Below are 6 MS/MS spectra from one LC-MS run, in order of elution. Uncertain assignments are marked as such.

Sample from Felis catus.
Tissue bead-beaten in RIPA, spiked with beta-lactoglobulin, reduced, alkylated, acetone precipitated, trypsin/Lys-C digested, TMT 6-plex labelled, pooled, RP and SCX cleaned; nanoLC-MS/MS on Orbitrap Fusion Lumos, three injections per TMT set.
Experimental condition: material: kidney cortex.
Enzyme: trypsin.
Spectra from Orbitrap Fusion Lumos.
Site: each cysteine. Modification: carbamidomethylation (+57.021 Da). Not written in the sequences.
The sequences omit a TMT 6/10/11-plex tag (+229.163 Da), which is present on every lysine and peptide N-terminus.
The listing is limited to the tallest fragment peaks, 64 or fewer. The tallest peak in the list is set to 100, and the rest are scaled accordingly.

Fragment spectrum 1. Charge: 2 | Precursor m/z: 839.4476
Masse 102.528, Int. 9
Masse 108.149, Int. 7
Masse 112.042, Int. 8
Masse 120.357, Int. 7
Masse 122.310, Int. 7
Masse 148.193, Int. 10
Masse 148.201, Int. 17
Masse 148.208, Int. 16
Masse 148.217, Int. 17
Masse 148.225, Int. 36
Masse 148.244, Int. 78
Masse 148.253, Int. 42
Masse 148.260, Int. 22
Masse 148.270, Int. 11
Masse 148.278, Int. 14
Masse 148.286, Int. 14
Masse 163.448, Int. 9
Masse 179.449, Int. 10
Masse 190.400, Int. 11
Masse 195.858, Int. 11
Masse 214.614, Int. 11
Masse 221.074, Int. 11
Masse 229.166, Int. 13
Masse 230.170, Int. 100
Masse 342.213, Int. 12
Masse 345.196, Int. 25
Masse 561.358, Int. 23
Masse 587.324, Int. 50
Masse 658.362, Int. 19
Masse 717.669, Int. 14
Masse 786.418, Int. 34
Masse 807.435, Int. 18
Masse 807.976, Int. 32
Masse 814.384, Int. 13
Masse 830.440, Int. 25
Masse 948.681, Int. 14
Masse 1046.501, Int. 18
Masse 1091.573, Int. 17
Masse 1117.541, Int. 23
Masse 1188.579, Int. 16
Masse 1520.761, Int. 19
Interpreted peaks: 230.170 cleaved tag | 345.196 b(1) | 561.358 y(3) | 587.324 b(3) | 658.362 b(4) | 786.418 b(5) | 830.440 prec-H2O++ | 1046.501 b(7) | 1091.573 y(8) | 1117.541 b(8) | 1188.579 b(9)
Call: DLEAQMEAANK (0.99)
Error: -0.2 ppm
Measured neutral mass: 1676.881 Da

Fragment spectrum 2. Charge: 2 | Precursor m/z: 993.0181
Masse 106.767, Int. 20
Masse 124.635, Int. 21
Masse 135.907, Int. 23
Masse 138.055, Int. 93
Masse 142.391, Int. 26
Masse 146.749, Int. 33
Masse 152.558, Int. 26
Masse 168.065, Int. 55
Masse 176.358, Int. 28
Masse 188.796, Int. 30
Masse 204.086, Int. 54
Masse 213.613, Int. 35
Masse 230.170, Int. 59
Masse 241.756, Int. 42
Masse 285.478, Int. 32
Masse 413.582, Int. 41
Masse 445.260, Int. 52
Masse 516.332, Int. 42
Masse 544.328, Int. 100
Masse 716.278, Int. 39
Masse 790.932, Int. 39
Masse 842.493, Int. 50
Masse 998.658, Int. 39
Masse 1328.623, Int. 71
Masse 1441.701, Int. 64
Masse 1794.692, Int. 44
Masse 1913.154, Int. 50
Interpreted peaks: 230.170 cleaved tag | 445.260 b(3) | 516.332 a(4) | 544.328 b(4) | 842.493 b(7) | 1328.623 y(11) | 1441.701 y(12)
Call: GSAVLGQYQAYSEQVR (0.90)
Error: -0.0 ppm
Measured neutral mass: 1984.022 Da

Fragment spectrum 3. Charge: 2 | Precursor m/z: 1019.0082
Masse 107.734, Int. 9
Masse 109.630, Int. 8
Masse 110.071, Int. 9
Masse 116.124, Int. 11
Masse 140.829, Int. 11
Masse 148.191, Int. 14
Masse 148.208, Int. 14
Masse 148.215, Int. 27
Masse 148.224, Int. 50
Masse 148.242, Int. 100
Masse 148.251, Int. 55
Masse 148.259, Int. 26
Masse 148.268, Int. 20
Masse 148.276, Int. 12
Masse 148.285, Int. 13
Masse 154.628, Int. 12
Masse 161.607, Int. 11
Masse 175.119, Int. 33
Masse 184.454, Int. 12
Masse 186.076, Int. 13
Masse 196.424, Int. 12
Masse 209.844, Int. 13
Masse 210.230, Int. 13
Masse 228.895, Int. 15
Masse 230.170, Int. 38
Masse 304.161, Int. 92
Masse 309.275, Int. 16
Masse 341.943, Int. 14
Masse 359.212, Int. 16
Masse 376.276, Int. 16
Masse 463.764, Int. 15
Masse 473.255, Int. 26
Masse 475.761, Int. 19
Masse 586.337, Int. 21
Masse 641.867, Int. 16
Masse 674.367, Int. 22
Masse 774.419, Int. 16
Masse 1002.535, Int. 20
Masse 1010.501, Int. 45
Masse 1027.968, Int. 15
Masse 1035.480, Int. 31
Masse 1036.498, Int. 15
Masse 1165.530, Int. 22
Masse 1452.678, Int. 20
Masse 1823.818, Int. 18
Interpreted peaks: 175.119 y(1) | 230.170 cleaved tag | 304.161 y(2) | 359.212 b(1) | 473.255 b(2) | 586.337 b(3) | 774.419 b(5) | 1002.535 b(7) | 1010.501 prec-NH3++ | 1035.480 y(9)
Call: ENLSTVEGNFANIDER (0.90)
Error: +0.2 ppm
Measured neutral mass: 2036.002 Da

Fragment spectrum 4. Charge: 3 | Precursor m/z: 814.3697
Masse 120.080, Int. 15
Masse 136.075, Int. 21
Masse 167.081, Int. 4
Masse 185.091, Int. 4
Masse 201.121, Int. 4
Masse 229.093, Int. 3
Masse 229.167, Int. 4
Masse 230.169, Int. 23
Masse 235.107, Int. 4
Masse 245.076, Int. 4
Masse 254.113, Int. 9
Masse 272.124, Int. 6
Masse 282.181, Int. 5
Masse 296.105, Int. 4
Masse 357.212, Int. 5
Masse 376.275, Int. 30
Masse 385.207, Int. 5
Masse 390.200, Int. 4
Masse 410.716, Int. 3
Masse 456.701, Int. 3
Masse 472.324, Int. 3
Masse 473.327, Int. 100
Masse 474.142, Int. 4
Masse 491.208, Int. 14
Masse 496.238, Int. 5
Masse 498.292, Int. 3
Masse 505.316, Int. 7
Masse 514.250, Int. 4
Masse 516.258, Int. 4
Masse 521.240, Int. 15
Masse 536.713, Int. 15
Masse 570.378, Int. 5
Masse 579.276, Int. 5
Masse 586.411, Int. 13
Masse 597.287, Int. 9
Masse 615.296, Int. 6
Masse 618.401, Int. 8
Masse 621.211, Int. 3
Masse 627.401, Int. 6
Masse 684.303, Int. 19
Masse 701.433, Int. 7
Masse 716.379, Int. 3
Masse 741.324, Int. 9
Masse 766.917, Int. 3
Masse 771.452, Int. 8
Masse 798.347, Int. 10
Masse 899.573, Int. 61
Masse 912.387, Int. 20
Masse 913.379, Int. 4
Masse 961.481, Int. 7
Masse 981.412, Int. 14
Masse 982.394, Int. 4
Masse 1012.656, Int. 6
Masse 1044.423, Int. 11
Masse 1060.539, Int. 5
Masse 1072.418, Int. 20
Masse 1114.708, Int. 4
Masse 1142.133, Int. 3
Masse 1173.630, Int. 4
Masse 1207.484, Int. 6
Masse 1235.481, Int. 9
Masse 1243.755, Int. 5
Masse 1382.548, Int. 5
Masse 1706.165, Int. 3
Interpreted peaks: 120.080 immonium F | 136.075 immonium Y | 229.093 int. GGN | 230.169 cleaved tag | 245.076 int. DE | 376.275 y(1) | 390.200 b(1) | 473.327 y(2) | 474.142 int. DEND | 521.240 b(2) | 586.411 y(3) | 684.303 b(3) | 701.433 y(4) | 741.324 b(4) | 798.347 b(5) | 912.387 b(6) | 1044.423 a(7) | 1072.418 b(7) | 1207.484 a(8) | 1235.481 b(8) | 1382.548 b(9)
Call: CMYGGNCYFDENDLPK (0.99)
Error: -1.3 ppm
Measured neutral mass: 2440.087 Da

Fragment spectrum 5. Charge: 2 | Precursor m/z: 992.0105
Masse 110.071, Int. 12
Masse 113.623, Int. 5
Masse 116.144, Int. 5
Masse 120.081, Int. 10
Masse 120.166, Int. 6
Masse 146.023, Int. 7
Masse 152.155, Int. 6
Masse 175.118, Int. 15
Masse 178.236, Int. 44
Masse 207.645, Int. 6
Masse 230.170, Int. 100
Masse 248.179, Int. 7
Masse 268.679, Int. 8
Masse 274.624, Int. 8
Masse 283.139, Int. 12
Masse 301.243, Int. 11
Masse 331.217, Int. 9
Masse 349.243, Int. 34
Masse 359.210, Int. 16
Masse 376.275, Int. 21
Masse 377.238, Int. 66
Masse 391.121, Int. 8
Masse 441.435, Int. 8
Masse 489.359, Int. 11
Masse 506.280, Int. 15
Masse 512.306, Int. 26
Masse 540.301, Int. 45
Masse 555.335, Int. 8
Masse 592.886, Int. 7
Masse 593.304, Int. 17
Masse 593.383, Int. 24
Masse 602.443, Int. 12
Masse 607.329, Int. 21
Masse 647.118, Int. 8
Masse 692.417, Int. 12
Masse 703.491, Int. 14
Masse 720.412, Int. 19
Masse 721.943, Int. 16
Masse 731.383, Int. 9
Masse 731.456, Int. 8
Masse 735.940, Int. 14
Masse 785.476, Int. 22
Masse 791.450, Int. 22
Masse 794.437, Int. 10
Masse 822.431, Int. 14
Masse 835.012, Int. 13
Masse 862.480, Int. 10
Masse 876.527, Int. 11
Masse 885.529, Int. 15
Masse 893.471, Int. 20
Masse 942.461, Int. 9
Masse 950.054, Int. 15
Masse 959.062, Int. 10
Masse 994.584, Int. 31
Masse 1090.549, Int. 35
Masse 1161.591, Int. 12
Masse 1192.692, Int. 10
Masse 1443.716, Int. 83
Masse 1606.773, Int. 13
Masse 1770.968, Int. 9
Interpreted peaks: 120.081 immonium F | 175.118 y(1) | 230.170 cleaved tag | 283.139 int. PGQ | 349.243 a(1) | 377.238 b(1) | 512.306 a(2) | 540.301 b(2) | 593.304 y(5) | 794.437 a(5) | 822.431 b(5) | 893.471 b(6) | 1090.549 y(10) | 1161.591 y(11) | 1443.716 y(14) | 1606.773 y(15)
Call: FYPGQAPSLAEAFAER (0.90)
Error: -1.8 ppm
Measured neutral mass: 1982.006 Da
Probable co-eluting peptide: EFTLAASTTETLLK [z=2] - 376.275 y(1) | 489.359 y(2) | 506.280 b(2) | 602.443 y(3) | 607.329 b(3) | 703.491 y(4) | 720.412 b(4) | 791.450 b(5) | 862.480 b(6) | 1192.692 y(9)

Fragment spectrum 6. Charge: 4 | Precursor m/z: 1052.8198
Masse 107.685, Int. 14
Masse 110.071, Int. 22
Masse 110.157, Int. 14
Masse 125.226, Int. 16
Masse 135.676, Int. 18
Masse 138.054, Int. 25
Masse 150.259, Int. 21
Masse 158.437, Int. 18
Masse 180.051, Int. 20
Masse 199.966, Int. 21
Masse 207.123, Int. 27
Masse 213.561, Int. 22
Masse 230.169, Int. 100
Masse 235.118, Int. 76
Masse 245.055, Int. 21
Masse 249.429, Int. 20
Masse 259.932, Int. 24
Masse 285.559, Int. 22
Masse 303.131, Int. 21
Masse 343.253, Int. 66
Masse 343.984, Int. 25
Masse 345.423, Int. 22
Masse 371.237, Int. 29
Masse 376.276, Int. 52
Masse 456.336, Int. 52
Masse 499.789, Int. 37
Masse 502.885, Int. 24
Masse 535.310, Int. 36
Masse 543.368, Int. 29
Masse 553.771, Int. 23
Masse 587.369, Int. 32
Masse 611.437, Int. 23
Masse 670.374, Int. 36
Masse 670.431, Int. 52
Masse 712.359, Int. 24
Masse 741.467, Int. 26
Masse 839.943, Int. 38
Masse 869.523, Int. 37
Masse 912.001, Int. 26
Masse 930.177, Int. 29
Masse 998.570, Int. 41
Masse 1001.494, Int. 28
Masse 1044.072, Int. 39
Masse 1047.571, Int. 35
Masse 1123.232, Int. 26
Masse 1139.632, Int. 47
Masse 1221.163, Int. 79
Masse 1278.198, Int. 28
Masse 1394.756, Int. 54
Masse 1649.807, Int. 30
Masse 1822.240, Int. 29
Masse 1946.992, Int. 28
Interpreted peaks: 110.071 immonium H | 230.169 cleaved tag | 343.253 b(1) | 376.276 y(1) | 456.336 b(2) | 587.369 y(4)-CH4SO | 670.431 b(4) | 741.467 b(5) | 869.523 b(6) | 998.570 b(7)
Call: ILVDAQEATSVPHIYAIGDVAEGRPELTPTAIM[+15.9949]AGK (0.60)
Measured neutral mass: 4207.250 Da